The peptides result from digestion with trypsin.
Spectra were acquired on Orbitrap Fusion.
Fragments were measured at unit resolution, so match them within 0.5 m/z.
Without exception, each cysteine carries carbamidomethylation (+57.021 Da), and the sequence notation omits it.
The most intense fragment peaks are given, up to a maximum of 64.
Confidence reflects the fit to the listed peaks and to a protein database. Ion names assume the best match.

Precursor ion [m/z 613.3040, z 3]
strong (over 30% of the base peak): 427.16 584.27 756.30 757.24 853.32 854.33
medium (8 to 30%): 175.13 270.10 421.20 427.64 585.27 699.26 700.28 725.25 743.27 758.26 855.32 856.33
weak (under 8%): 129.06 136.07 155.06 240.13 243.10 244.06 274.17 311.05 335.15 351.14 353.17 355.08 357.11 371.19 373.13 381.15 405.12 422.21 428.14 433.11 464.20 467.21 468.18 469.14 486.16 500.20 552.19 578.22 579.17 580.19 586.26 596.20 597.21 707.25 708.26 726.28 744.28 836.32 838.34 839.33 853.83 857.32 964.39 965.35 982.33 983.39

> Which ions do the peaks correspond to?
175.13 y1 +R; 274.17 y2 +V; 421.20 y3 +F; 584.27 y4 +Y; 699.26 y5 +D; 756.30 y6 +G; 853.32 y7 +P; 427.16 y7(2+); 982.33 y8 +E; 371.19 b3 +EKI; 243.10 b4(2+) +N; 743.27 b6 +EE; 964.39 y8-H2O; 240.13 b2-H2O; 353.17 b3-H2O; 467.21 b4-H2O; 468.18 b4-NH3; 596.20 b5-H2O; 838.34 b7-H2O; 725.25 b6-H2O or y12-H2O(2+); 136.07 imm(Y); 585.27 y4 M+1; 700.28 y5 M+1; 744.28 b6 M+1; 757.24 y6 M+1

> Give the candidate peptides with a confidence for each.
EKINEELEPGDYFVR
Chance of being right: 99%

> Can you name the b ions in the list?
b3, b4 and b6.

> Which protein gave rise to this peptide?
Peptidase-like (Tery_1974, Q113U9), residues 837 to 851; number of other genes with the same peptide: 1.

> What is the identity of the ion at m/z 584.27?
The annotation at m/z 584.27 is y4, which stands for the last 4 residues (YFVR), charge 1+.

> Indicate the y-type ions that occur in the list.
y1, y2, y3, y4, y5, y6, y7 and y8.